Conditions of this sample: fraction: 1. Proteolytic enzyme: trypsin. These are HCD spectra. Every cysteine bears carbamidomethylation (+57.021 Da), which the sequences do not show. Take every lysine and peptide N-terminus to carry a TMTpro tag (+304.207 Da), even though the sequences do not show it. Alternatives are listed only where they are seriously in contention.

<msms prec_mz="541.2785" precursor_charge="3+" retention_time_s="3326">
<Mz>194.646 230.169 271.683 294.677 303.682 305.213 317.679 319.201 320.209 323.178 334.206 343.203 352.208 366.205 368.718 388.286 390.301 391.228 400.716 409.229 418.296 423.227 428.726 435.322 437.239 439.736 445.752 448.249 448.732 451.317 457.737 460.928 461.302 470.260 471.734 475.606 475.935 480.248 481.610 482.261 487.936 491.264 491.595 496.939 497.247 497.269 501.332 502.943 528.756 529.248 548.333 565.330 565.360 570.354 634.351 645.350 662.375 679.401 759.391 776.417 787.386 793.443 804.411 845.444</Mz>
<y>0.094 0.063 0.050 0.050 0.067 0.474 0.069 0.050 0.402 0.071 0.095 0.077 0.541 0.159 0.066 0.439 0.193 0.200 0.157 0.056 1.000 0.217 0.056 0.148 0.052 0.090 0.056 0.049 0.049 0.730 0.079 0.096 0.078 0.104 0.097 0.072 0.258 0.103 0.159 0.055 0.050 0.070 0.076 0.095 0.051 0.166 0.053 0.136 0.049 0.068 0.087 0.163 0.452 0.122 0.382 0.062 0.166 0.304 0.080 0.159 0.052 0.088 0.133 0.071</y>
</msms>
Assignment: IM(+15.99)S(+79.97)PNNNK [almost certain]
Mods: oxidation on M2 and phosphorylation on S3 | Chemical formula: C53[13C]14H115N14[15N]4O23PS | Calculated monoisotopic mass: 1620.8192 Da | Error: -3.4 ppm | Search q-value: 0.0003 | Measured neutral mass: 1620.814 Da
Labelled peaks: y1 451.317, y2 565.360, y3 679.401, y4 793.443, y5^2+ 445.752, y6^2+ 529.248, b1 418.296, b2 565.330, y2-17 548.333, y3-17 662.375, y4-17 776.417, y5-17^2+ 437.239, b2-64 501.332, b3-98 634.351, b5-98 845.444, a1 390.301, whole tag 305.213